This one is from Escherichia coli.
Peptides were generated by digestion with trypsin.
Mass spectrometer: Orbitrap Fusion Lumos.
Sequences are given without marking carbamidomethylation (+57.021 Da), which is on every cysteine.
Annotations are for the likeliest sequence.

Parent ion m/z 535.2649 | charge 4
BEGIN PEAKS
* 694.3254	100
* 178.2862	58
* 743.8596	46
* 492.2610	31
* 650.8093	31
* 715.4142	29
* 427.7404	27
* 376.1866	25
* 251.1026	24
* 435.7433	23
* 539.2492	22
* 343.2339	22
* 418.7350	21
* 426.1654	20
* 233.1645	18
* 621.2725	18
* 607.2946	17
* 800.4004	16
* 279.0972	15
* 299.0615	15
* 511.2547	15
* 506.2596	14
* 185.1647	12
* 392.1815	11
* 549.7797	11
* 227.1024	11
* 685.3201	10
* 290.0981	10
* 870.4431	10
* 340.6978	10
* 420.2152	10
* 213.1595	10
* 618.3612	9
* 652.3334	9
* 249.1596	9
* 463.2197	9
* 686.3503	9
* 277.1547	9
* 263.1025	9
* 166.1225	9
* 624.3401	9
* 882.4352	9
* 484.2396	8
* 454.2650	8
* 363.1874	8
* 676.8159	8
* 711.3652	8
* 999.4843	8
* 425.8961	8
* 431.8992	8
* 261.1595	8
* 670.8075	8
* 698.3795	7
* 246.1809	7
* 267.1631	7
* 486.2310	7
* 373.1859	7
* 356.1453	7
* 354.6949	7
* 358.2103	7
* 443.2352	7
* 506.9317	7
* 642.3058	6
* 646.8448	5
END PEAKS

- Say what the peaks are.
  y3 +TDK = 363.1874, y7 = 870.4431, y8 +E = 999.4843, y9++ +V = 549.7797, y10++ +D = 607.2946, y11++ +S = 650.8093, y12++ +S = 694.3254, y12+++ = 463.2197, y13++ +V = 743.8596, y14++ +L = 800.4004, b2 +IF = 261.1595, b3 +D = 376.1866, b4 +Y = 539.2492, b5 +L = 652.3334, y12-H2O++ = 685.3201, a2 = 233.1645, a4 = 511.2547, a5 = 624.3401, internal SSD = 290.0981, internal DYL = 392.1815, internal FDY = 426.1654

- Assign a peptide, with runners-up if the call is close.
  IFDYLVSSDVEHRDVTDK
Match confidence: 99%

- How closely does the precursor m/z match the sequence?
  theoretical_mz=535.2655; error=-1.1 ppm.

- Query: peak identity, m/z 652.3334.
  m/z 652.3334 = b5; the first 5 residues (IFDYL), charge 1+.